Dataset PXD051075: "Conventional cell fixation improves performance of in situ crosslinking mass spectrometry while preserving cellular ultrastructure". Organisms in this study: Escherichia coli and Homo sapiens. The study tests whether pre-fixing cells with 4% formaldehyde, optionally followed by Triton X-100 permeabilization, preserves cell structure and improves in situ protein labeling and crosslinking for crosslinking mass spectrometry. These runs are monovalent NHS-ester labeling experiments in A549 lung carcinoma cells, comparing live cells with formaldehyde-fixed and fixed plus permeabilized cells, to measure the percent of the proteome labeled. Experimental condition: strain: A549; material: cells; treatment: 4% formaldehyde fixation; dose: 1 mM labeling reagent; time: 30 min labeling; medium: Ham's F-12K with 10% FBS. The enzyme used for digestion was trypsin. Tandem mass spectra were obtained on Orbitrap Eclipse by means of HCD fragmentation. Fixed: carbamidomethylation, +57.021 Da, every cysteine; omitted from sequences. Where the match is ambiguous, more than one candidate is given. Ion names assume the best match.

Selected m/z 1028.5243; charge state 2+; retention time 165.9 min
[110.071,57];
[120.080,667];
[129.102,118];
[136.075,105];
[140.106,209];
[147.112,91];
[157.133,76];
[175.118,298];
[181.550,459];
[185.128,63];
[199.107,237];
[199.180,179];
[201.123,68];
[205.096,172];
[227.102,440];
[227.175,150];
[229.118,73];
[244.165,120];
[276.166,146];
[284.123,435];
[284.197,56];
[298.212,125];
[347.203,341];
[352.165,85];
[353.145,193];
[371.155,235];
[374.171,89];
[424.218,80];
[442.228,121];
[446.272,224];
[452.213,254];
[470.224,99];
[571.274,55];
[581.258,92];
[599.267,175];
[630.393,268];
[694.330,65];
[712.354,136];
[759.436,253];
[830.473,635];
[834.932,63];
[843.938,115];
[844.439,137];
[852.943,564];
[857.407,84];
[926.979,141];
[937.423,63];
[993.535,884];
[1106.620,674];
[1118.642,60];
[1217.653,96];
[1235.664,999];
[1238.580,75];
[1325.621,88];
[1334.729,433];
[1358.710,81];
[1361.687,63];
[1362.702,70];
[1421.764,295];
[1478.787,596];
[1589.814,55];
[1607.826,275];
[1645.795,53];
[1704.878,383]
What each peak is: y1 = 175.118; y2 = 276.166; y3 = 347.203; y4 = 446.272; y5 = 630.393; y6 = 759.436; y7 = 830.473; y8 = 993.535; y9 = 1106.620; y10 = 1235.664; y11 = 1334.729; y12 = 1421.764; y13 = 1478.787; y14 = 1607.826; y15 = 1704.878; y15²⁺ = 852.943; b2 = 205.096; b3 = 352.165; y10-H2O = 1217.653; y14-H2O = 1589.814; y15-H2O²⁺ = 843.938; PE-CO internal = 199.107; VE-CO internal = 201.123; PE internal = 227.102; VE internal = 229.118; PEG internal = 284.123; K[+56.0262]V internal = 284.197; PEGS internal = 371.155; FPE internal = 374.171; PEGSV internal = 470.224; PEGSVE internal = 599.267; Imm-F = 120.080; Imm-Y = 136.075; y15-H2O²⁺+i = 844.439
Best match: FGFPEGSVELYAEK[+56.0262]VATR
Est. probability: 90%
Modified residues: propionylation on K14
Elemental formula: C95H142N22O29
Mass error: +1.3 ppm
Matched intensity: 75%
Bonds covered: 16 of 17
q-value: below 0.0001
Protein's organism: Homo sapiens
Neutral mass: 2055.034 Da
Order not fixed by the main ion series: F1-G2